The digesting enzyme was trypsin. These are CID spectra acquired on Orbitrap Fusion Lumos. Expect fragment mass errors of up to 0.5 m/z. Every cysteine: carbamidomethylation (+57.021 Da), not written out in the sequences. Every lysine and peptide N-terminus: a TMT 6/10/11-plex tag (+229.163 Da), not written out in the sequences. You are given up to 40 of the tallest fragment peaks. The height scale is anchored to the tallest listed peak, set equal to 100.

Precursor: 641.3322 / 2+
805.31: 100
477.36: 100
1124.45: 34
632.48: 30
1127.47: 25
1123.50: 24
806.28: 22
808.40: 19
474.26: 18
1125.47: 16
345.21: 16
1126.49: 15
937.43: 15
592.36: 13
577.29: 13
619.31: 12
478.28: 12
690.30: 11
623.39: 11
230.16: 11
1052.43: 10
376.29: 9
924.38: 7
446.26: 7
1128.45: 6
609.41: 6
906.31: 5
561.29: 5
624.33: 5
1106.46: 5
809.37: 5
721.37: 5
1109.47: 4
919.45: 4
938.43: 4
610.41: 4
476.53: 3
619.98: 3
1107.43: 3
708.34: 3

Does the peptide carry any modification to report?
No reportable modification.

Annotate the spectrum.
mz,ion
376.29,y1
477.36,y2
592.36,y3
721.37,y4
808.40,y5
937.43,y6
345.21,b1
474.26,b2
561.29,b3
690.30,b4
805.31,b5
906.31,b6
919.45,y6-H2O
446.26,a2
632.48,parent-H2O^2+
478.28,y2 isotope
806.28,b5 isotope
809.37,y5 isotope
938.43,y6 isotope

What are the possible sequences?
  DESEDTK, 99%